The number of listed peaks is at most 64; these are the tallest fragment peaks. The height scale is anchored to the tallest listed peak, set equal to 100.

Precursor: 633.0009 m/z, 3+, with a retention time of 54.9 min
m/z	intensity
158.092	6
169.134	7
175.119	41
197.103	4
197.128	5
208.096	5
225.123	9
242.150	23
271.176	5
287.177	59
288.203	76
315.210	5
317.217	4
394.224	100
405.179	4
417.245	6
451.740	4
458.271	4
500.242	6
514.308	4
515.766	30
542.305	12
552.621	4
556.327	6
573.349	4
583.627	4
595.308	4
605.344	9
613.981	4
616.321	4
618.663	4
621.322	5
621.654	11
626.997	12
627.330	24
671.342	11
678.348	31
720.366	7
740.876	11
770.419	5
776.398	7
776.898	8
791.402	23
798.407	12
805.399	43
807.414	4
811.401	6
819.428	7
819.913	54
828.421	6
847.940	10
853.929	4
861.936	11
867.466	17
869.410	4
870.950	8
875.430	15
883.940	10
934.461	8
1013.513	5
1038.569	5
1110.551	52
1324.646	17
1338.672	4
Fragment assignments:
y6++: 394.22
y2: 288.20
y4++: 287.18
y15-NH3++: 819.91
b11: 1110.55
b15++: 805.40
y1: 175.12
y12++: 678.35
y9++: 515.77
parent-NH3+++: 627.33
b2: 242.15
b13: 1324.65
b8: 867.47
b5: 542.31
parent-H2O+++: 627.00
y5-NH3: 671.34
b14++: 740.88
b16++: 861.94
y16-NH3++: 883.94
b2-NH3: 225.12
y14-NH3++ 13C: 776.90
y14-NH3++: 776.40
int(PV-CO): 169.13
y15-H2O++: 819.43
int(VDRE): 500.24
y15++: 828.42
y3: 417.25
y1-NH3: 158.09
int(PV): 197.13
y2-NH3: 271.18
y6-NH3: 770.42
y7++: 451.74
y4: 573.35
y12-NH3: 1338.67
y15+++: 552.62
a5: 514.31
y16+++: 595.31
Best candidate: LQSGRPVEGADVDRELR (99%)
Modifications: none | Chemical formula: C78H133N27O28 | Calculated monoisotopic mass: 1895.9813 Da | Precursor error: -0.2 ppm | Share of listed intensity explained: 80% | Backbone bonds with an ion: 10 of 16 | Source protein: PhoH-like protein (SPOA0006, Q5LLK3) | Protein positions: 80-96 | Organism: Ruegeria pomeroyi | Neutral mass: 1895.981 Da | Order not fixed by the main ion series: S3-R5, P6-E8, G9-A10, V12-D13
Probable co-eluting peptide: SDKDVDFPVSR, charge 2, m/z 632.81; its peaks: y4 458.27, y5 605.34, y6 720.37, y8 934.46

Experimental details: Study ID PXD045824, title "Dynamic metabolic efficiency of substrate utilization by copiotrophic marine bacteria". Organisms in this study: Alteromonas macleodii and Ruegeria pomeroyi DSS-3. Sample conditions: strain: DSS-3; material: cells; medium: acetate. Enzyme used for proteolysis: trypsin. The spectra were recorded on Orbitrap Fusion.